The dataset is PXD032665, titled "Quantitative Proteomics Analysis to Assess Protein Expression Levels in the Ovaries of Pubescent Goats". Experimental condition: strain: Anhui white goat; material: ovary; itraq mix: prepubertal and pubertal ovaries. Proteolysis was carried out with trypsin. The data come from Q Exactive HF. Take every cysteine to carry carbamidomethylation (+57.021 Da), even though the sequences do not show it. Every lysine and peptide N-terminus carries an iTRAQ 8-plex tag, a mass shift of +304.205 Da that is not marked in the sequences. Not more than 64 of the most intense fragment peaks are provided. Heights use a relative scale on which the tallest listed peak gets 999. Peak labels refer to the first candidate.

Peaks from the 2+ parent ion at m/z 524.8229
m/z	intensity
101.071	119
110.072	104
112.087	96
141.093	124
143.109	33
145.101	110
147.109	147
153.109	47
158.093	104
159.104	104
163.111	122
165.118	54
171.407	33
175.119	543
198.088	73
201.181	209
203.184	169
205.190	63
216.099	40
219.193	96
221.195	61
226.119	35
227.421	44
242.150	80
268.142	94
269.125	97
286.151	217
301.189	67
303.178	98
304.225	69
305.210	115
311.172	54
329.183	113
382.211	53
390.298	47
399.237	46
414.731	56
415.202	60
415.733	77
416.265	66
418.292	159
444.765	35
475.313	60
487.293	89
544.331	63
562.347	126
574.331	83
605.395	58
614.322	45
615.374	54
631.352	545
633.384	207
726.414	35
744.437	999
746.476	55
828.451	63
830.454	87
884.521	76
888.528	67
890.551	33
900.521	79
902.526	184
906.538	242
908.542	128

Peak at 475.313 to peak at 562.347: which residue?
The spacing of 87.034 matches serine (S), whose residue mass is 87.032.

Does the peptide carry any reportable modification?
No modification to report.

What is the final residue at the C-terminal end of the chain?
That is arginine (R).

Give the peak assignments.
101.071: Q immonium | 112.087: R-NH3 immonium | 158.093: y1-NH3 | 175.119: y1 | 198.088: int(GSA-H2O) | 216.099: int(GSA) | 286.151: y2-NH3 | 303.178: y2 | 329.183: int(GSAI) | 390.298: a1 | 399.237: y3-NH3 | 416.265: y3 | 418.292: b1 | 475.313: b2 | 487.293: y4 | 544.331: b3-H2O | 562.347: b3 | 574.331: y5 | 605.395: a4 | 614.322: y6-NH3 | 615.374: b4-H2O | 631.352: y6 | 633.384: b4 | 746.476: b5

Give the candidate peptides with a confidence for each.
IGSAIQR
Confidence in the match: very strong, 99%
Other candidates: -

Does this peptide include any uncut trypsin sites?
None present.